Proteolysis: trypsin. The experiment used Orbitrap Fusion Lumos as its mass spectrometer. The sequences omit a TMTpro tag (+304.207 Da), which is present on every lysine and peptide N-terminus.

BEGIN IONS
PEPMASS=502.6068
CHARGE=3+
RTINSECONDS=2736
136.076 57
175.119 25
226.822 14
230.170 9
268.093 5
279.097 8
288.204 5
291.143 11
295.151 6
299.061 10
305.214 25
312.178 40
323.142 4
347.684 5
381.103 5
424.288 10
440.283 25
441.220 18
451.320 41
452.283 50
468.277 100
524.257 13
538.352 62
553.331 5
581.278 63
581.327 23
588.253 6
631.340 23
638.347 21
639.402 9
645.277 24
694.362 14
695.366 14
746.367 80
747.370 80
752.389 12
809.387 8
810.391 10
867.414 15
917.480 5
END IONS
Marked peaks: [(451.320, "y(1)"), (538.352, "y(2)"), (639.402, "y(3)"), (452.283, "b(1)"), (581.327, "b(2)"), (638.347, "b(3)"), (752.389, "b(4)"), (867.414, "b(5)"), (424.288, "a(1)"), (553.331, "a(2)"), (305.214, "tag ion")]
Peptide call: FEGNDTSK - 99%
Mods: only the fixed ones
Elemental formula: C53[13C]14H106N12[15N]4O22
Precursor mass error: -2.2 ppm
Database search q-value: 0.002
Observed mass: 1504.799 Da
Order not fixed by the main ion series: none
Likely also present: YYDLGM[+15.9949]EHR [z=3] - y(1) 175.119, y(2) 312.178, y(3) 441.220, y(4) 588.253, b(2) 631.340, y(5) 645.277, b(3) 746.367